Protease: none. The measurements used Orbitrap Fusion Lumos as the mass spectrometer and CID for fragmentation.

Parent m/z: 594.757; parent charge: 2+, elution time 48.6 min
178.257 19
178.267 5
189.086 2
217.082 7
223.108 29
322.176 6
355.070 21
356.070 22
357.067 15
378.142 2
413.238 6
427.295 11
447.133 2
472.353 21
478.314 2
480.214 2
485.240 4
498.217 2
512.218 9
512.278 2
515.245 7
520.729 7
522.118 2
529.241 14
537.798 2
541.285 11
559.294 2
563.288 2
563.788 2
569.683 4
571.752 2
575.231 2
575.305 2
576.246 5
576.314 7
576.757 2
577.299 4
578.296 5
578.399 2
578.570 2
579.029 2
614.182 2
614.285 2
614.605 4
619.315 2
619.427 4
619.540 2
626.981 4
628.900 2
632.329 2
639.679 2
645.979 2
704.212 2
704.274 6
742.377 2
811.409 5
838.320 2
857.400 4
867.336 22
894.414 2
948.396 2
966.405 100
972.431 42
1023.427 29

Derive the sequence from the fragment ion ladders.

The precursor m/z of 594.757 at charge 2+ translates to a neutral mass of 1187.499 Da.

From the C-terminus, the y series, with water plus one proton (19.018) as its origin:
y2 223.108: +204.090 = maybe F + G; order not shown
y3 322.176: +99.068 = V
y4 485.240: +163.064 = Y
y5 614.285: +129.045 = E
y6 742.377: +128.092 = K
y7 857.400: +115.023 = D
y8 972.431: +115.031 = D
From the final y ion to the full peptide (MH+): 216.08 = maybe C + L/I, or D + T, or E + S; order not shown

In the b series, reading runs from the N-terminus and begins at a proton (1.007):
b2 217.082: +216.075 = maybe C + L/I, or D + T, or E + S; order not shown
b4 447.133: +230.051 = maybe D + D
b5 575.231: +128.098 = K
b6 704.274: +129.043 = E
b7 867.336: +163.062 = Y
b8 966.405: +99.069 = V
b9 1023.427: +57.022 = G
Between the last b ion and the whole peptide (MH+ - H2O): 147.07 = F

Putting the steps together: {216.075}DDKEYVGF. This is not a full sequence.

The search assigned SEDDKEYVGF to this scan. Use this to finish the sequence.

SE weighs 216.075, for the gap of 216.075.
Its calculated mass is 1187.498 Da, and the precursor gives 1187.499.

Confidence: confident
Ion assignments: a2 189.086; b2 217.082; y2 223.108; y3 322.176; b4 447.133; y4 485.240; b9^2+ 512.218; b5 575.231; y5 614.285; b6 704.274; y6 742.377; y7 857.400; b7 867.336; b8-H2O 948.396; b8 966.405; y8 972.431; b9 1023.427